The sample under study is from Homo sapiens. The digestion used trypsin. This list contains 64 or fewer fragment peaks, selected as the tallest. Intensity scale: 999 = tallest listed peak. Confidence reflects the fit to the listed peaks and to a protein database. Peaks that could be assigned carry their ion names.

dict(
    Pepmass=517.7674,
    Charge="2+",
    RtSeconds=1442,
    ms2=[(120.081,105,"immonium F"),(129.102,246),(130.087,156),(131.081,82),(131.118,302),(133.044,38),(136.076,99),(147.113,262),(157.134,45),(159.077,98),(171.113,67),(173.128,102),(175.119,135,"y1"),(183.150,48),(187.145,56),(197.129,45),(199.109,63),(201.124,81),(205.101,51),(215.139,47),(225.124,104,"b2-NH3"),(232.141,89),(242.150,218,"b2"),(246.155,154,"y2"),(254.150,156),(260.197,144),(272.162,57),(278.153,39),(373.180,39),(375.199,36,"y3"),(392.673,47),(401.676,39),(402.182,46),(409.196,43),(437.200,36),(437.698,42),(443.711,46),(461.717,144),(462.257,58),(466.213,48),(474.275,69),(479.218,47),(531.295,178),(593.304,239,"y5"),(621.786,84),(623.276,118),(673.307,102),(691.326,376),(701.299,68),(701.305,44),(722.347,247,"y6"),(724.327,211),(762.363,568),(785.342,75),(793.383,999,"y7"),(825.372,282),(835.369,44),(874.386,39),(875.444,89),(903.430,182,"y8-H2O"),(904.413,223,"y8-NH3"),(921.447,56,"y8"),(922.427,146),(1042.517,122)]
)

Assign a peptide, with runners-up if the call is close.
1) LQAEAFQ[Deamidated]AR (99%)

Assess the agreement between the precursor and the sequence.
The computed m/z is 517.7669; the error is therefore +1.0 ppm.

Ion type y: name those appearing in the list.
y1, y2, y3, y5, y6, y7 and y8.

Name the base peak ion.
What appears at m/z 793.383 is y7, namely the last 7 residues (AEAFQAR), charge 1+.

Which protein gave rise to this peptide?
Apolipoprotein E (APOE, P02649), residues 270 to 278.